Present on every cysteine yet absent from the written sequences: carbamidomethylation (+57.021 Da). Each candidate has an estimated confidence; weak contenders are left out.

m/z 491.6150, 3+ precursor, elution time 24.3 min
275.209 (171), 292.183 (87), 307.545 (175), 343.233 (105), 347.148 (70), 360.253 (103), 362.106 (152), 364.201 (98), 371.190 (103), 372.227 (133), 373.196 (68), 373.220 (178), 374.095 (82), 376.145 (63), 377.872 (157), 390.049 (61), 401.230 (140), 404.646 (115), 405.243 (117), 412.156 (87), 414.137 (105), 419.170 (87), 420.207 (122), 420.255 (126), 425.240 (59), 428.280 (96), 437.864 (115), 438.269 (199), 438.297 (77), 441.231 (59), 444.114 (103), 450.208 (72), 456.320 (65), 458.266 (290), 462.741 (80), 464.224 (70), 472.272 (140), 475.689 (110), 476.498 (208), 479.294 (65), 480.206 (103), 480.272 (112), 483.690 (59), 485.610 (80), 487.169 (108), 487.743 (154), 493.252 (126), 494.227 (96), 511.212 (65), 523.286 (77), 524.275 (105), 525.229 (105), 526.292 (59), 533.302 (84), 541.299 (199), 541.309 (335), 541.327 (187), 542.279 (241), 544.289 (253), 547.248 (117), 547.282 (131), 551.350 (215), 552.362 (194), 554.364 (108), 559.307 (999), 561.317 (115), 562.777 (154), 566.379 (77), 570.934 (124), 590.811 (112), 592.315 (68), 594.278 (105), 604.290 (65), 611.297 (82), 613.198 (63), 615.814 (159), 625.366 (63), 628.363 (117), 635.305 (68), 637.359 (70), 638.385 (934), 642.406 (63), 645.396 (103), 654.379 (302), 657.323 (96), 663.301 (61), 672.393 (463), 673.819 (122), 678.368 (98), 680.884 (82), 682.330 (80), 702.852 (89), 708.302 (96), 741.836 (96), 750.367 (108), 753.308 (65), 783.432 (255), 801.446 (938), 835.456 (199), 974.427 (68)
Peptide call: KTIDTIYSIYKK
Est. probability: 99%
Not ruled out: n/a
Precursor error: -3.7 ppm | Intensity explained: 40% | Cleavages seen: 8 of 11 | Residues the ladder does not order: K1-I3
Fragment annotation:
275.209 y2
343.233 b3
401.230 y6^2
438.269 y3
441.231 b4-NH3
458.266 b4
485.610 precursor-H2O^3
541.299 b5-H2O
542.279 b5-NH3
551.350 y4
559.307 b5
590.811 b10-H2O^2
638.385 y5
654.379 b6-H2O
672.393 b6
783.432 y6-H2O
801.446 y6
835.456 b7

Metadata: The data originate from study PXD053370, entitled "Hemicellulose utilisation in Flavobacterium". Biological source: Flavobacterium sp. F52. Recorded for this sample: strain: DSM2064 (UW101); material: whole cells; medium: minimal A medium with glucose. Proteins were cut into peptides with trypsin. What were the spectra measured on? Orbitrap Fusion.